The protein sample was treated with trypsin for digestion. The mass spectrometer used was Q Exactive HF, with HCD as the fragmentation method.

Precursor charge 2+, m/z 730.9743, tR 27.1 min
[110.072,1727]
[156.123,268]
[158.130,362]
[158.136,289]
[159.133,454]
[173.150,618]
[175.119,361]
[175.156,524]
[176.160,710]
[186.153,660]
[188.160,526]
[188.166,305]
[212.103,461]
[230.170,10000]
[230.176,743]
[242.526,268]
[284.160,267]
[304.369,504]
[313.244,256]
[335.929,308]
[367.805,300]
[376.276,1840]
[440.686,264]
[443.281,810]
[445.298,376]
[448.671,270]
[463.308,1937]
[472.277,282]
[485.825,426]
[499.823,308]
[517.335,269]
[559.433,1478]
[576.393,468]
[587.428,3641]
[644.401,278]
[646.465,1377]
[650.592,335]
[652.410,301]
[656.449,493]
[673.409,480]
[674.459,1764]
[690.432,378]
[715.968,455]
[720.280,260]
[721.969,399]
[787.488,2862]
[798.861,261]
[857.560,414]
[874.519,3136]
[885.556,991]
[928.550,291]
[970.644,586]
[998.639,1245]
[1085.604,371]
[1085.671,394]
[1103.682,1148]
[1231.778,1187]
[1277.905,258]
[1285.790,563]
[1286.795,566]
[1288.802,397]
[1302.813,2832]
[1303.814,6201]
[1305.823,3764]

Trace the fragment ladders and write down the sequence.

The precursor is at m/z 730.9743, its charge is 2+, and its neutral mass is 1459.934 Da.

y ions in order from the C-terminus, measured from water plus a proton (19.018):
y1 376.276: +357.258 = K(+229.16)
y2 463.308: +87.032 = S
y3 576.393: +113.085 = L/I
y4 690.432: +114.039 = N
y5 787.488: +97.056 = P
y6 874.519: +87.031 = S
Final y -> MH+: 586.42 = K(+229.16) with the terminal +229.16

b series, N-terminal end first, starting from the mass of a proton (1.007):
b1 587.428: +586.421 = K(+229.16) with the terminal +229.16
b2 674.459: +87.031 = S
b4 885.556: +211.097 = a mass that would fit N + P
b5 998.639: +113.083 = L/I
b6 1085.671: +87.032 = S
Mass difference, last b ion to MH+ minus H2O: 357.26 = K(+229.16)

The peptide comes out as [TMT6plex]-K[TMT6plex]SPNLSK[TMT6plex], calculated mass 1459.933 Da. Caveat: nothing in these steps tells L from I.

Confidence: confident
Marked peaks: {"tag ion": 230.17, "y_1": 376.28, "b_4^2+": 443.28, "y_2-18": 445.30, "y_2": 463.31, "b_5^2+": 499.82, "a_1": 559.43, "y_3": 576.39, "b_1": 587.43, "a_2": 646.47, "b_2-18": 656.45, "y_4-17": 673.41, "b_2": 674.46, "y_4": 690.43, "p-18^2+": 721.97, "y_5": 787.49, "a_4": 857.56, "y_6": 874.52, "b_4": 885.56, "a_5": 970.64, "b_5": 998.64, "b_6": 1085.67}